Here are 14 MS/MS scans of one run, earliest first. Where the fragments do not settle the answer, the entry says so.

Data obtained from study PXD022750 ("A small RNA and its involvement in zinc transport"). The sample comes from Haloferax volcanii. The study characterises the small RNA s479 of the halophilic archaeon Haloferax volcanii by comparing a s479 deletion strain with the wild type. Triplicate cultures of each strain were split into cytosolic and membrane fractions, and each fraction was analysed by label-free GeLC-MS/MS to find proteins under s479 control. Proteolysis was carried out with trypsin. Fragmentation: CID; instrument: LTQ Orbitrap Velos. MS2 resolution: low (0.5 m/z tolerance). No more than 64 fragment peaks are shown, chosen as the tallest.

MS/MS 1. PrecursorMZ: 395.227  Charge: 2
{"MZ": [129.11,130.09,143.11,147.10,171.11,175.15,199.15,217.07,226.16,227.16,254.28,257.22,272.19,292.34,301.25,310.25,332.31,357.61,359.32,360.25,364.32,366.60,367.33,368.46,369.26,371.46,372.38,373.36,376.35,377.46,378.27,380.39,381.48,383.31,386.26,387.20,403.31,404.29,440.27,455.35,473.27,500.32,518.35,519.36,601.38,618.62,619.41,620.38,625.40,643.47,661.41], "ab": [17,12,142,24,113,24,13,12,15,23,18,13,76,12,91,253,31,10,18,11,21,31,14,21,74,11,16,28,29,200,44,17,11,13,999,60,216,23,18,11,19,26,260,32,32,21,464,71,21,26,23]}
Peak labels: 147.10 -> y1 +K; 332.31 -> y3 +GK; 403.31 -> y4 +A; 518.35 -> y5 +N[+0.9840]; 619.41 -> y6 +T; 310.25 -> y6++; 171.11 -> b2 +GL; 272.19 -> b3 +T; 643.47 -> b7; 500.32 -> y5-H2O; 601.38 -> y6-H2O; 301.25 -> y6-H2O++; 369.26 -> b4-H2O; 625.40 -> b7-H2O; 143.11 -> a2; 386.26 -> precursor-H2O++; 404.29 -> y4 M+1; 519.36 -> y5 M+1; 620.38 -> y6 M+1
First choice: GLTN[+0.9840]AGKK
Est. probability: 0.99
Could also be: none in contention
Explained intensity: 79%
Bond coverage: 5 of 7
Protein's organism: Haloferax volcanii

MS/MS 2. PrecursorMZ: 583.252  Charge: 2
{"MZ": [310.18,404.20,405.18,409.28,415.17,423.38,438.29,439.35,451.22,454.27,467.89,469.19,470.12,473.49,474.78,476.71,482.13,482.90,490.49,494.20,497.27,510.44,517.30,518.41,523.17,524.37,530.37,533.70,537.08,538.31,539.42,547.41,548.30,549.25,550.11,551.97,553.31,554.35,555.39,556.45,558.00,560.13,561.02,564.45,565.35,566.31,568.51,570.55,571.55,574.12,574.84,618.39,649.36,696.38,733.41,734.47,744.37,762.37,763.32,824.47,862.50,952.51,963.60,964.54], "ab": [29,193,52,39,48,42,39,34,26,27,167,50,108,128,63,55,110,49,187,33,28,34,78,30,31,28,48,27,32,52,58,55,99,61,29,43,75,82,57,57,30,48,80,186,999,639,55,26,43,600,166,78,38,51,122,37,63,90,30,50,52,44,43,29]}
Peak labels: 404.20 -> y4; 517.30 -> y5 +L; 618.39 -> y6 +T; 733.41 -> y7 +D; 862.50 -> y8 +E; 482.13 -> y9++ +T; 548.30 -> b5; 649.36 -> b6 +T; 762.37 -> b7 +L; 473.49 -> y9-H2O++; 415.17 -> b4-H2O; 744.37 -> b7-H2O; 574.12 -> precursor-H2O++; 518.41 -> y5 M+1; 763.32 -> b7 M+1
First choice: SDTEDTLN[+0.9840]GGR
Est. probability: 0.95
Could also be: none in contention
Explained intensity: 29%
Bond coverage: 6 of 10

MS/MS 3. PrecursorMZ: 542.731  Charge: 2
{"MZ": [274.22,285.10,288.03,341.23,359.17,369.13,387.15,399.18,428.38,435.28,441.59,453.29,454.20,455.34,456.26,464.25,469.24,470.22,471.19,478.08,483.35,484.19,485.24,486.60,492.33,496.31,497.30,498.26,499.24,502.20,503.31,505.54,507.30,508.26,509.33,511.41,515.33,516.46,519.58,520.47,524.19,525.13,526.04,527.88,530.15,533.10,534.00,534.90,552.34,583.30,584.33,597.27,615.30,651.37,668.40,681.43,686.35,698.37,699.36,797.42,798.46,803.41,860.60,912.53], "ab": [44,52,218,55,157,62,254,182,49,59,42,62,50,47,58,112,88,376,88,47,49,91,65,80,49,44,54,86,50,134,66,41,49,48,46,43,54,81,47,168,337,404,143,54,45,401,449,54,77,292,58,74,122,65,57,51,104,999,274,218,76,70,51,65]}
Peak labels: 285.10 -> y2 +HE; 399.18 -> y3 +N; 470.22 -> y4 +A; 583.30 -> y5 +L; 698.37 -> y6 +D; 797.42 -> y7 +V; 288.03 -> b3 +N[+0.9840]GD; 387.15 -> b4 +V; 502.20 -> b5 +D; 615.30 -> b6 +L; 686.35 -> b7 +A; 469.24 -> b9++ +NH; 453.29 -> y4-NH3; 369.13 -> b4-H2O; 484.19 -> b5-H2O; 597.27 -> b6-H2O; 668.40 -> b7-H2O; 359.17 -> a4; 534.00 -> precursor-H2O++; 471.19 -> y4 M+1; 584.33 -> y5 M+1; 699.36 -> y6 M+1; 798.46 -> y7 M+1
First choice: N[+0.9840]GDVDLANHE
Est. probability: 0.99
Could also be: none in contention
Explained intensity: 56%
Bond coverage: 7 of 9

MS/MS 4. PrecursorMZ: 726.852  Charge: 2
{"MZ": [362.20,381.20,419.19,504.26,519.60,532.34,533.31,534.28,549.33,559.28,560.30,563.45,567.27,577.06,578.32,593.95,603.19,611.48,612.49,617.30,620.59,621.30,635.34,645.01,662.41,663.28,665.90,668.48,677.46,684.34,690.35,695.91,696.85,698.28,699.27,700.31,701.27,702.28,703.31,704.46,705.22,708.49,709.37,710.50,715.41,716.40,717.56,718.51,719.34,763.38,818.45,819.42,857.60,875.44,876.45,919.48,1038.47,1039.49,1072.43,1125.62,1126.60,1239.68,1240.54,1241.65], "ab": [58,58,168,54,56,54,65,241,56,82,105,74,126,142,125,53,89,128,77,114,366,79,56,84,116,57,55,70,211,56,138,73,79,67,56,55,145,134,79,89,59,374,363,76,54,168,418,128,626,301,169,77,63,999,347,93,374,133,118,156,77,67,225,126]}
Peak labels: 362.20 -> y3 +SQK; 419.19 -> y4 +G; 534.28 -> y5 +D; 662.41 -> y6 +Q; 719.34 -> y7 +G; 818.45 -> y8 +V; 875.44 -> y9 +G; 1038.47 -> y10 +Y; 1125.62 -> y11 +S; 563.45 -> y11++; 1240.54 -> y12 +N[+0.9840]; 620.59 -> y12++; 677.46 -> y13++ +L; 578.32 -> b5; 635.34 -> b6 +G; 919.48 -> b9 +VGQ; 701.27 -> y7-H2O; 560.30 -> b5-H2O; 617.30 -> b6-H2O; 716.40 -> b7-H2O; 717.56 -> precursor-H2O++; 663.28 -> y6 M+1; 819.42 -> y8 M+1; 876.45 -> y9 M+1; 1039.49 -> y10 M+1; 1126.60 -> y11 M+1; 1241.65 -> y12 M+1
First choice: VLN[+0.9840]SYGVGQDGSQK
Est. probability: 0.95
Could also be: none in contention
Explained intensity: 61%
Bond coverage: 11 of 13
Protein's organism: Haloferax volcanii

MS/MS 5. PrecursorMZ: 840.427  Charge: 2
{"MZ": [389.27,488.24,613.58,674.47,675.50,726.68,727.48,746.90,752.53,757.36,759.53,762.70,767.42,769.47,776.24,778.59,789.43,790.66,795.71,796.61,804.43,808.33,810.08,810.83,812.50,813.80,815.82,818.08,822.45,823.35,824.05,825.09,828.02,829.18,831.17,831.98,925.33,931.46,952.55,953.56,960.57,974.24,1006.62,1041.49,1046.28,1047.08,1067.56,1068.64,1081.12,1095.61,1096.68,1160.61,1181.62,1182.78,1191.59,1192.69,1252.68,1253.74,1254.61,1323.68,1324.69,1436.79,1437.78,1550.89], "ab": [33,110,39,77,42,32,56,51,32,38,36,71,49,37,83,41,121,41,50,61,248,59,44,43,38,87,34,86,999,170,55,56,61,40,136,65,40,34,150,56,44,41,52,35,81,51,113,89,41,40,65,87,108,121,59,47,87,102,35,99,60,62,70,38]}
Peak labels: 389.27 -> y3 +TLR; 488.24 -> y4 +V; 674.47 -> y6 +AD; 789.43 -> y7 +D; 952.55 -> y8 +Y; 1067.56 -> y9 +D; 1181.62 -> y10 +N; 1252.68 -> y11 +A; 1323.68 -> y12 +A; 1436.79 -> y13 +L; 1550.89 -> y14 +N; 776.24 -> y14++; 727.48 -> b7; 1191.59 -> b11; 831.17 -> precursor-H2O++; 675.50 -> y6 M+1; 953.56 -> y8 M+1; 1068.64 -> y9 M+1; 1192.69 -> b11 M+1; 1324.69 -> y12 M+1
First choice: KNLAANDYDADVTLR at M+1
Est. probability: 0.98
Could also be: none in contention
Explained intensity: 31%
Bond coverage: 11 of 14
Protein's organism: Haloferax volcanii

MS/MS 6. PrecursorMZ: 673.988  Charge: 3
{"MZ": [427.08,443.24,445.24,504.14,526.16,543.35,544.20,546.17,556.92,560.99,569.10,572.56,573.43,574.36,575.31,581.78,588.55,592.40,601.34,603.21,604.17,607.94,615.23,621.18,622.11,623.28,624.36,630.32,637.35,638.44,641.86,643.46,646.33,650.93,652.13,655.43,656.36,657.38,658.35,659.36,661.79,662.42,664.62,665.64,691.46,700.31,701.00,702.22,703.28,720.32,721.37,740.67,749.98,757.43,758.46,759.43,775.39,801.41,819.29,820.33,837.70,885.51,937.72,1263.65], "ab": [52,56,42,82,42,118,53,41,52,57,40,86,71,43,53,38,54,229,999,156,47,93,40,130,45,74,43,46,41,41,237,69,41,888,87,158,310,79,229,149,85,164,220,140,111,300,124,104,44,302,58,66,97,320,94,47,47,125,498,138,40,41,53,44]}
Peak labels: 543.35 -> y5; 658.35 -> y6 +D; 757.43 -> y7 +V; 885.51 -> y8 +Q; 443.24 -> y8++; 601.34 -> y12++; 650.93 -> y13++ +V; 700.31 -> y14++ +V; 749.98 -> y15++ +V; 621.18 -> b6; 720.32 -> b7 +V; 819.29 -> b8 +V; 1263.65 -> b13; 592.40 -> y12-H2O++; 641.86 -> y13-H2O++; 691.46 -> y14-H2O++; 504.14 -> b5-H2O; 603.21 -> b6-H2O; 801.41 -> b8-H2O; 623.28 -> b13-H2O++; 544.20 -> y5 M+1; 604.17 -> b6-H2O M+1; 622.11 -> b6 M+1; 721.37 -> b7 M+1; 758.46 -> y7 M+1; 820.33 -> b8 M+1
First choice: EGGDYVVVGN[+0.9840]GSQVDPVAEK
Est. probability: 0.85
Could also be: none in contention
Explained intensity: 65%
Bond coverage: 8 of 19
Protein's organism: Haloferax volcanii

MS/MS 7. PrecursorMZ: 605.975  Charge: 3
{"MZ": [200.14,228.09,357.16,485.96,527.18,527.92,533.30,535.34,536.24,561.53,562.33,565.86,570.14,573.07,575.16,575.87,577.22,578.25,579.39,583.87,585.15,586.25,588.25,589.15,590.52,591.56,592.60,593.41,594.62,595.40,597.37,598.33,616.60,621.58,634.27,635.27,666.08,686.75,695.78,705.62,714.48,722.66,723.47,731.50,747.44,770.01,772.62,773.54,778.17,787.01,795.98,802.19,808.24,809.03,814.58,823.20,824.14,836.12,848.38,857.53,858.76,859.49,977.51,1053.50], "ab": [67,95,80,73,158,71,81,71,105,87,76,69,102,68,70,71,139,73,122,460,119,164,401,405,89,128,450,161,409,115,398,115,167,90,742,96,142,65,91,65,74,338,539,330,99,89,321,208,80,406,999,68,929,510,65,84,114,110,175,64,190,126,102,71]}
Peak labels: 616.60 -> y11++; 666.08 -> y12++ +V; 722.66 -> y13++ +N; 772.62 -> y14++ +V; 808.24 -> y15++ +A; 858.76 -> y16++ +T; 814.58 -> b8; 536.24 -> b11++ +DAA; 592.60 -> b12++ +L; 1053.50 -> b11-H2O; 583.87 -> b12-H2O++; 634.27 -> b13-H2O++
First choice: VTAVNVDDDAALTAFHR at M+1
Est. probability: 0.65
Could also be: none in contention

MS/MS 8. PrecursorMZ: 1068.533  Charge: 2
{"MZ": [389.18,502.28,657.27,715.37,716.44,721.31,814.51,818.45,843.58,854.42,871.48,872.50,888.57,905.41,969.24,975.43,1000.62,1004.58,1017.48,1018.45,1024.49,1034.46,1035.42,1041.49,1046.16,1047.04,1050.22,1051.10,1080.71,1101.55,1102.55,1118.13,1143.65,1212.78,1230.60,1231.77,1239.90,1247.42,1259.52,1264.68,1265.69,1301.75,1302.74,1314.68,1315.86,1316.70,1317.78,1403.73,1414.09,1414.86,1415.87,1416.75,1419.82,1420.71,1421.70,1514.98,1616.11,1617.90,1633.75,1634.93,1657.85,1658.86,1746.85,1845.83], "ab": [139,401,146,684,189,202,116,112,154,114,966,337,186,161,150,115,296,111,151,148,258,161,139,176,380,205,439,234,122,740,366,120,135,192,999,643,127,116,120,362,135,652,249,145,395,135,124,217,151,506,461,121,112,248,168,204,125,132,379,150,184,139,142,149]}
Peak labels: 389.18 -> y3 +VDR; 502.28 -> y4 +L; 715.37 -> y6 +NV; 814.51 -> y7 +V; 871.48 -> y8 +G; 1000.62 -> y9 +E; 1101.55 -> y10 +T; 1230.60 -> y11 +E; 1301.75 -> y12 +A; 1414.86 -> y13 +L; 1657.85 -> y15 +NE; 721.31 -> b6; 905.41 -> b8 +LA; 1034.46 -> b9 +E; 1264.68 -> b11 +TE; 1420.71 -> b13 +GV; 1633.75 -> b15 +NV; 1746.85 -> b16 +L; 1845.83 -> b17 +V; 854.42 -> y8-NH3; 1017.48 -> b9-NH3; 716.44 -> y6 M+1; 872.50 -> y8 M+1; 1102.55 -> y10 M+1; 1231.77 -> y11 M+1; 1265.69 -> b11 M+1; 1302.74 -> y12 M+1; 1415.87 -> y13 M+1; 1421.70 -> b13 M+1; 1634.93 -> b15 M+1; 1658.86 -> y15 M+1
First choice: VTNYNELAETEGVNVLVDR at M+1
Est. probability: 0.99
Could also be: none in contention
Explained intensity: 65%
Bond coverage: 12 of 18
Protein's organism: Haloferax volcanii

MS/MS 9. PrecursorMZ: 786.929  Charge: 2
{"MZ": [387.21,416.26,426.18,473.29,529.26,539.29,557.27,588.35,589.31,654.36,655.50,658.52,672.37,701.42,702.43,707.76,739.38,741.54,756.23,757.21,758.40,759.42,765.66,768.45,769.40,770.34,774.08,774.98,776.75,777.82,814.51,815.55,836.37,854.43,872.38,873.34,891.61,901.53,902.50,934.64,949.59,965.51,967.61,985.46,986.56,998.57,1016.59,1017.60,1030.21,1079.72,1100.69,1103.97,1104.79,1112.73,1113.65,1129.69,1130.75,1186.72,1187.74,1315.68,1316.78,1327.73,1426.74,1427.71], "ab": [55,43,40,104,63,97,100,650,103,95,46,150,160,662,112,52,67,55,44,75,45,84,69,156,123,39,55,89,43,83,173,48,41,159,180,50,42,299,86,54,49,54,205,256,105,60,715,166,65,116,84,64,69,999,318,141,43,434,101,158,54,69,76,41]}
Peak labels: 473.29 -> y5; 588.35 -> y6 +N[+0.9840]; 701.42 -> y7 +L; 814.51 -> y8 +I; 901.53 -> y9 +S; 1016.59 -> y10 +D; 1129.69 -> y11 +L; 1186.72 -> y12 +G; 1315.68 -> y13 +E; 658.52 -> y13++; 387.21 -> b4; 557.27 -> b6 +GL; 672.37 -> b7 +D; 759.42 -> b8 +S; 872.38 -> b9 +I; 985.46 -> b10 +L; 1100.69 -> b11 +N[+0.9840]; 1327.73 -> b14 +GGI; 1426.74 -> b15 +V; 998.57 -> y10-H2O; 426.18 -> b5-H2O; 539.29 -> b6-H2O; 654.36 -> b7-H2O; 854.43 -> b9-H2O; 967.61 -> b10-H2O; 529.26 -> a6; 777.82 -> precursor-H2O++; 589.31 -> y6 M+1; 655.50 -> b7-H2O M+1; 702.43 -> y7 M+1; 815.55 -> y8 M+1; 873.34 -> b9 M+1; 902.50 -> y9 M+1; 986.56 -> b10 M+1; 1017.60 -> y10 M+1; 1130.75 -> y11 M+1; 1187.74 -> y12 M+1; 1316.78 -> y13 M+1; 1427.71 -> b15 M+1
First choice: TGVEGLDSILN[+0.9840]GGIVK
Est. probability: 0.99
Could also be: none in contention
Explained intensity: 69%
Bond coverage: 11 of 15

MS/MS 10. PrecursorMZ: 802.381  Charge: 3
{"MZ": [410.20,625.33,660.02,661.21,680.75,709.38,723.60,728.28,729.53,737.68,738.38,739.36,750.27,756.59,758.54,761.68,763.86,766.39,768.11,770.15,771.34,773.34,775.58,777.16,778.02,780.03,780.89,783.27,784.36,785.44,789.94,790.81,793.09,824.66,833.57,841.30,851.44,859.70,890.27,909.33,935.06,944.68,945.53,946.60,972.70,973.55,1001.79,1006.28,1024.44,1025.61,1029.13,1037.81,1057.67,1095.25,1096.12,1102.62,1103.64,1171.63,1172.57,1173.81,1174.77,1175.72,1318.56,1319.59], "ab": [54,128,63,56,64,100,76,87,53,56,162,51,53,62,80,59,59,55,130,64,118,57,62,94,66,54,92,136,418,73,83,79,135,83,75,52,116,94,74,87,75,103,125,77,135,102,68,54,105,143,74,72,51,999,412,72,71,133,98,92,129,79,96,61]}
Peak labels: 625.33 -> y5; 738.38 -> y6 +I; 851.44 -> y7 +I; 737.68 -> y13++; 859.70 -> y15++ +DE; 1095.25 -> y19++; 777.16 -> b14++; 1057.67 -> b19++; 793.09 -> y14-H2O++; 783.27 -> b7-H2O; 784.36 -> b7-NH3; 1025.61 -> b9-H2O; 824.66 -> b15-H2O++; 768.11 -> b14-H2O++ or y20+++; 739.36 -> y6 M+1; 785.44 -> b7-NH3 M+1
First choice: TIDENLDELHEGSVIIYDGDR at M+2
Est. probability: 0.85
Could also be: TIDEN[+0.9840]LDELHEGSVIIYDGDR at M+1, 0.10
Deamidation and a 13C precursor both add about 1 Da.
Explained intensity: 41%
Bond coverage: 7 of 20

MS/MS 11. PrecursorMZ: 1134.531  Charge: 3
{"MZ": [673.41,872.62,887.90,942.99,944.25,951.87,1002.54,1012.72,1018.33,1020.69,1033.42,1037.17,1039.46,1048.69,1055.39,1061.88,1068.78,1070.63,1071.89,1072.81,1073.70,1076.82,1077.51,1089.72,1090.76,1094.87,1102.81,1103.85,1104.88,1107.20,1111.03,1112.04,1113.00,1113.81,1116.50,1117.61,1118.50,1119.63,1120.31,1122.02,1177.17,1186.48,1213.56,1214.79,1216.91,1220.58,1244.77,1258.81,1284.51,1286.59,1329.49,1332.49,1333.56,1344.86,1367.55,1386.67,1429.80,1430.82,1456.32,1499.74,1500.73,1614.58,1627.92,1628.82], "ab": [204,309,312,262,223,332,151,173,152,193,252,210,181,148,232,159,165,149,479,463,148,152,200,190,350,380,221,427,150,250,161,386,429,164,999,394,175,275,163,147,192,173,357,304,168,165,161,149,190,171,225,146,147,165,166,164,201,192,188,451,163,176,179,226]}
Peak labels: 673.41 -> y5; 944.25 -> y8 +AEA; 1186.48 -> y10 +EI; 887.90 -> y15++; 951.87 -> y16++ +Q; 1071.89 -> y19++ +AGI; 1344.86 -> y24++; 1329.49 -> b13; 1386.67 -> b14 +G; 1499.74 -> b15 +I; 1039.46 -> y9-H2O; 1500.73 -> b15 M+1
First choice: EAVDNALDATEEAGIQPDIYVEIAEAGDYYR at M+1
Est. probability: 0.45
Could also be: none in contention

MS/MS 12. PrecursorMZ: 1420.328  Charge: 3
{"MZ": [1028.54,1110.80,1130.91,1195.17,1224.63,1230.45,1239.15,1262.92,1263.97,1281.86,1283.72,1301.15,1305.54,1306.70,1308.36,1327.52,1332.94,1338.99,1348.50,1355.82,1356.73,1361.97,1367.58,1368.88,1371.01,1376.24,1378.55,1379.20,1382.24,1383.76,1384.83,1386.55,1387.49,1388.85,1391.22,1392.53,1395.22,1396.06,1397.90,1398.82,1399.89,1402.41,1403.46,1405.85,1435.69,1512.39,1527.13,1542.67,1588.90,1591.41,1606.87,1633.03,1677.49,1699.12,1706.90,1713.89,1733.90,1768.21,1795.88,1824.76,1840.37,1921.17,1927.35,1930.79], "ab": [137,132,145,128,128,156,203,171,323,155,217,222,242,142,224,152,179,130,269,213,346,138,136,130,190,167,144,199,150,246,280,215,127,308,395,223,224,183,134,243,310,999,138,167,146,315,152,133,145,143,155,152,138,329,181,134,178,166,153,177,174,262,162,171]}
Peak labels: 1224.63 -> y10; 1368.88 -> y12 +SG; 1130.91 -> y20++; 1713.89 -> y30++; 1927.35 -> y35++; 1305.54 -> b12; 1395.22 -> b25++; 1795.88 -> y16-NH3; 1733.90 -> b16 or b32++; 1306.70 -> b12 M+1
First choice: YLEANAGLTEDQIESVTYGFN[+0.9840]EDLDTSGNGFNIVYIER at M+1
Est. probability: 0.40
Could also be: YLEAN[+0.9840]AGLTEDQIESVTYGFNEDLDTSGNGFNIVYIER at M+1, 0.15; YLEANAGLTEDQIESVTYGFNEDLDTSGNGFNIVYIER at M+2, 0.10; YLEANAGLTEDQ[+0.9840]IESVTYGFNEDLDTSGNGFNIVYIER at M+1, 0.05
Deamidation and a 13C precursor both add about 1 Da.

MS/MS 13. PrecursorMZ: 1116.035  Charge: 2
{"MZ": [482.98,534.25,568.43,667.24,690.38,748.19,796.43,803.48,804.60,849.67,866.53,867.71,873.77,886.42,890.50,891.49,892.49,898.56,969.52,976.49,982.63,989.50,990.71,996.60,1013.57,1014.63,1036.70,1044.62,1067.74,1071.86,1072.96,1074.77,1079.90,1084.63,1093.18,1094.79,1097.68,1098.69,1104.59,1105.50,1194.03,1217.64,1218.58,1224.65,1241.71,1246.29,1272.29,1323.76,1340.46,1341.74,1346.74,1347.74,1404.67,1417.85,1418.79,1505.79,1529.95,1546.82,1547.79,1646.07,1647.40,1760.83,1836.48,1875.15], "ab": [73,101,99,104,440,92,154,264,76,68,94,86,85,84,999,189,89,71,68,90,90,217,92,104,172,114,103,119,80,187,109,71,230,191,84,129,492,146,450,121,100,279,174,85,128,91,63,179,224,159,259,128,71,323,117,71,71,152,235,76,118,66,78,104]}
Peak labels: 534.25 -> y4; 690.38 -> y6 +GV; 803.48 -> y7 +L; 890.50 -> y8 +S; 989.50 -> y9 +V; 1104.59 -> y10 +D; 1217.64 -> y11 +I; 1346.74 -> y12 +E; 1417.85 -> y13 +A; 1546.82 -> y14 +E; 1760.83 -> y16 +DV; 1013.57 -> b9; 1241.71 -> b11 +ID; 568.43 -> b5-NH3; 796.43 -> b7-NH3; 866.53 -> b8-H2O; 996.60 -> b9-NH3; 1224.65 -> b11-NH3; 1323.76 -> b12-NH3; 804.60 -> y7 M+1; 891.49 -> y8 M+1; 1014.63 -> b9 M+1; 1105.50 -> y10 M+1; 1218.58 -> y11 M+1; 1347.74 -> y12 M+1; 1418.79 -> y13 M+1
First choice: QLDLDVEAEIDVSLGVDDER at M+1
Est. probability: 0.85
Could also be: Q[+0.9840]LDLDVEAEIDVSLGVDDER, 0.05
Deamidation and a 13C precursor both add about 1 Da.
Explained intensity: 55%
Bond coverage: 11 of 19
Protein's organism: Haloferax volcanii

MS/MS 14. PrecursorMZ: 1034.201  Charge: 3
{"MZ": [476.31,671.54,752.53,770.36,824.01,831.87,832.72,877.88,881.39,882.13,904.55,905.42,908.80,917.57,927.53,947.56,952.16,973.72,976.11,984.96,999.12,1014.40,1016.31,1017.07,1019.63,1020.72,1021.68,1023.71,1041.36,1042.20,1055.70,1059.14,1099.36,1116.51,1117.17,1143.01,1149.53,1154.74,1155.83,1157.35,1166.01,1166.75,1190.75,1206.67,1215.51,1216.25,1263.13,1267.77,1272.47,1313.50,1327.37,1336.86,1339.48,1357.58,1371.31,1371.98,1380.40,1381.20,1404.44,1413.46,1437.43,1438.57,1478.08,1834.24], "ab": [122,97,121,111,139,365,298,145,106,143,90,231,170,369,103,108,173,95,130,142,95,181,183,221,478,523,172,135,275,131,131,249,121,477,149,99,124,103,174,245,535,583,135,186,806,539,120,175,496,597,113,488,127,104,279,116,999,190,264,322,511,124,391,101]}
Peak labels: 476.31 -> y4; 905.42 -> y8; 1020.72 -> y9 +D; 1190.75 -> y11 +GI; 882.13 -> y16++; 917.57 -> y17++ +A; 1023.71 -> y19++ +VL; 1059.14 -> y20++ +A; 1116.51 -> y21++ +D; 1166.01 -> y22++ +V; 1215.51 -> y23++ +V; 1272.47 -> y24++ +L; 1336.86 -> y25++ +E; 1380.40 -> y26++ +S; 770.36 -> b7; 1055.70 -> b10 +VDA; 1154.74 -> b11 +V; 1267.77 -> b12 +L; 984.96 -> b19++; 1041.36 -> b20++ +I; 1149.53 -> b22++ +DT; 1313.50 -> b25++ +N[+0.9840]NV; 1413.46 -> b27++ +SI; 1478.08 -> b28++ +E; 1371.31 -> y26-H2O++; 752.53 -> b7-H2O; 1404.44 -> b27-H2O++; 1206.67 -> b23++ or y23-H2O++; 1021.68 -> y9 M+1
First choice: DLLSELVVDAVLAVKDDDGIDTN[+0.9840]NVSIEK
Est. probability: 0.50
Could also be: DLLSELVVDAVLAVKDDDGIDTNN[+0.9840]VSIEK, 0.15
The peaks do not settle the modification site.